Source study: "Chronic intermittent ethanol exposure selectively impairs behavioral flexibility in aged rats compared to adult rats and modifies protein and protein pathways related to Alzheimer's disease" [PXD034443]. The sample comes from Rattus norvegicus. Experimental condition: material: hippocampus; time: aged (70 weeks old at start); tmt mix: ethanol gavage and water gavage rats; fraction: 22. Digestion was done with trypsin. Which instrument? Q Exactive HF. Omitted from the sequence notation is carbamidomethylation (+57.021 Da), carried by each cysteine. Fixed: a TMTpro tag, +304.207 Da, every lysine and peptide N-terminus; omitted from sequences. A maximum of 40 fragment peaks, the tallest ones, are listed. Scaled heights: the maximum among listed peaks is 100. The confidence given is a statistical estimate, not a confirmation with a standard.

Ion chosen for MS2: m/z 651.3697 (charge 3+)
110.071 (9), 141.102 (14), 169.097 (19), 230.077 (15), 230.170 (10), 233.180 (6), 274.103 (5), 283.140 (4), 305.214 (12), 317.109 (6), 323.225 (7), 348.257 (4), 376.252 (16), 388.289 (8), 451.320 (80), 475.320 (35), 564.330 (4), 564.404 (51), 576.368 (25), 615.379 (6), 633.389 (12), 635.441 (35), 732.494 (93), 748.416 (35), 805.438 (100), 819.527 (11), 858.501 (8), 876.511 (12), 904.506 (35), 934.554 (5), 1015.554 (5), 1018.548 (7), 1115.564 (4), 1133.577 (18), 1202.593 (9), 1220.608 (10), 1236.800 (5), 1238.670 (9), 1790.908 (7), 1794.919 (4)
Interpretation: AVTGDGVNDSPALK
ID confidence: near certain, 99%
Alternatives: none
PTMs: only the fixed ones | Theoretical neutral mass: 1951.0872 Da | Precursor mass error: +0.1 ppm | Explained intensity: 89% | Bond coverage: 13 of 13 | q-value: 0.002 | Precursor neutral mass: 1951.087 Da | Residues the ladder does not order: none
Ion assignments: 141.102 PA-CO internal, 169.097 PA internal, 230.077 ND internal, 274.103 TGD internal, 305.214 tag ion, 317.109 NDS internal, 348.257 a1, 376.252 b1, 451.320 y1, 475.320 b2, 564.404 y2, 576.368 b3, 615.379 b4-H2O, 633.389 b4, 635.441 y3, 732.494 y4, 748.416 b5, 805.438 b6, 819.527 y5, 876.511 a7, 904.506 b7, 934.554 y6, 1018.548 b8, 1115.564 b9-H2O, 1133.577 b9, 1202.593 b10-H2O, 1220.608 b10